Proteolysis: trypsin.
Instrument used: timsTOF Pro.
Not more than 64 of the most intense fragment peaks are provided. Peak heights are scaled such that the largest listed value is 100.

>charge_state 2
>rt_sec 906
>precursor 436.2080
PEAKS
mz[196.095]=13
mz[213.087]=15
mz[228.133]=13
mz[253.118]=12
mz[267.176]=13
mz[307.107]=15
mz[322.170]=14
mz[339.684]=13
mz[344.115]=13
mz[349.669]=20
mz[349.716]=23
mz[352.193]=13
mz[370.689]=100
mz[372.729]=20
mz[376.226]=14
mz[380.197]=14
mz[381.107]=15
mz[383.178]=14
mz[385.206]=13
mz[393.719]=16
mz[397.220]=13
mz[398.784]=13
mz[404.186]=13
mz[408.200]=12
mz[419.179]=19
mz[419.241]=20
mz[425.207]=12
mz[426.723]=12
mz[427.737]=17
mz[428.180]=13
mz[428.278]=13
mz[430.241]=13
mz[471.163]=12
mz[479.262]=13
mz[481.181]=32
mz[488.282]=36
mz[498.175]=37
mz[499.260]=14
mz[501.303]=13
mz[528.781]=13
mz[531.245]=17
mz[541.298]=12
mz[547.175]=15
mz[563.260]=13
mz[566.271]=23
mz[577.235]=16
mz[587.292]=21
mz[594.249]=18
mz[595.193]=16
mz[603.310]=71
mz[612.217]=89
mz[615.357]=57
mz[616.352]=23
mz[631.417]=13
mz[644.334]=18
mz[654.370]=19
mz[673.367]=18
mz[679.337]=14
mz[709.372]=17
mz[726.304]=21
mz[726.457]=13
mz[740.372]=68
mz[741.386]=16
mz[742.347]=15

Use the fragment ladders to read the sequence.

Neutral precursor mass: 870.401 Da, from m/z 436.2080 at charge 2+.

y series, read from the C-terminus, beginning at water plus a proton (19.018):
y ion 488.282: +469.264 = a gap, left open
y ion 603.310: +115.028 = D
y ion 740.372: +137.062 = H
Last y ion to whole peptide (MH+): 131.04 = M

The b series is read from the N-terminus and starts from a proton (1.007):
b ion 498.175: +497.168 = a gap, left open
b ion 612.217: +114.042 = N
From the last b ion up to MH+ less water: 241.18 = a mass that would fit K + L/I

The complement of y 488.282 lies 114.04 from b 498.175: N

What the steps support is MHDNN[gap 241.18]; they leave the rest open.

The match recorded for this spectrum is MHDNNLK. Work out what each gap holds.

- LK: calculated 241.179, observed 241.18
The peptide's calculated mass is 870.402 Da.

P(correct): 0.95
Marked peaks:
370.69	y6 2+
481.18	int. HDNN
488.28	y4
498.18	b4
595.19	b5-NH3
603.31	y5
612.22	b5
740.37	y6